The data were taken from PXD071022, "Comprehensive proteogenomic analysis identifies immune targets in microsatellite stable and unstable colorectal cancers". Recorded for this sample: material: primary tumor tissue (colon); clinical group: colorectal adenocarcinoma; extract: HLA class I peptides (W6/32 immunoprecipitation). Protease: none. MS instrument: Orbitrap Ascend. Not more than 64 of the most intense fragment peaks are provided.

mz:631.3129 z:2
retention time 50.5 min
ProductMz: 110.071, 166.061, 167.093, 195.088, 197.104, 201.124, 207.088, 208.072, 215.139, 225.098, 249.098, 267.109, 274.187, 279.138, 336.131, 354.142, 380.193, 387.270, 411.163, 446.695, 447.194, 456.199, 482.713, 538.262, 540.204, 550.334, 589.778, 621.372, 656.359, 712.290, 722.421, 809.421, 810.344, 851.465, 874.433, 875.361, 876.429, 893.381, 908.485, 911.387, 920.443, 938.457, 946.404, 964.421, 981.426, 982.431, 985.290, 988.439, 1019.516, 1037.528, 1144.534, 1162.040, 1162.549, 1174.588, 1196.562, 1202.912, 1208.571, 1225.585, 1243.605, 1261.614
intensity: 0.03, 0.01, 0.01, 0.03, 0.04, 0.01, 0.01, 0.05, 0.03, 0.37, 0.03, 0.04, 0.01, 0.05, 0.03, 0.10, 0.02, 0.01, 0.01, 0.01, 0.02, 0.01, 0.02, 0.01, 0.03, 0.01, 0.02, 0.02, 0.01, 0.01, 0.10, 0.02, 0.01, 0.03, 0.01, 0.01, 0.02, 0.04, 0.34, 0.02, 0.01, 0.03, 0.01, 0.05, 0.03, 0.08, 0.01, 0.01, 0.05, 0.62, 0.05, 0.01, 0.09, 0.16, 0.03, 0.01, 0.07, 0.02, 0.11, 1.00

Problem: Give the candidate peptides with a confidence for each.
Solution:
#1 SHEGETAYIRV, 99%

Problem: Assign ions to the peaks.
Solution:
274.19 → y2
387.27 → y3
550.33 → y4
621.37 → y5
722.42 → y6
851.47 → y7
908.49 → y8
1037.53 → y9
1174.59 → y10
225.10 → b2
354.14 → b3
411.16 → b4
540.20 → b5
712.29 → b7
875.36 → b8
988.44 → b9
1144.53 → b10
1019.52 → y9-H2O
207.09 → b2-H2O
336.13 → b3-H2O
197.10 → a2
1261.61 → precursor
249.10 → int. HE-H2O
267.11 → int. HE
110.07 → imm. H

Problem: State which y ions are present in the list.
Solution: y2, y3, y4, y5, y6, y7, y8, y9 and y10.

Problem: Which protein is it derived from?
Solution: Serine/arginine-rich splicing factor 1 (SRSF1, Q07955), residues 182 to 192.

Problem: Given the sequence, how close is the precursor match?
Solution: Referenced to the computed m/z of 631.3122, the error is +1.1 ppm.

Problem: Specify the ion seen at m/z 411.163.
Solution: m/z 411.163 represents b4, namely the first 4 residues (SHEG), charge 1+.